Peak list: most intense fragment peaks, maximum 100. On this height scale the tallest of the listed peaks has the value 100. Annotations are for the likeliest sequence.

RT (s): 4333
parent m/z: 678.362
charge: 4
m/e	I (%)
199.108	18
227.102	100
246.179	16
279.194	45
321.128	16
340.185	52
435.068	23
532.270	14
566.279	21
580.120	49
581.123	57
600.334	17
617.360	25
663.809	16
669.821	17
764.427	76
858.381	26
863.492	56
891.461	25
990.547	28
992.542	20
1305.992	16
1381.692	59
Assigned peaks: 617.360 (y5) | 764.427 (y6 +F) | 863.492 (y7 +V) | 992.542 (y8 +E) | 1381.692 (y11 +PEY) | 891.461 (b8) | 990.547 (b9 +V) | 600.334 (y5-NH3) | 340.185 (internal PEL) | 566.279 (internal PELPE)
Sequence: FKPFNSIGVPELPEYEVFQQTLK (90%)
Chemical formula: C129H192N28O36
Calculated mass: 2709.4054 Da
Bonds covered: 7 of 22
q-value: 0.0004
Source protein: N-alpha-acetyltransferase 35, NatC auxiliary subunit (MAK10, Q02197)
Location: 587-609
Order not shown by the fragments: F1-G8, P10-L12, P13-Y15, Q19-K23

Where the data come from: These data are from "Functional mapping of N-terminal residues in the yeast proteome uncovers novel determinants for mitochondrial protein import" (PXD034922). Species of origin: Saccharomyces cerevisiae. Proteolysis: trypsin. Spectra from Q Exactive, fragmentation method HCD.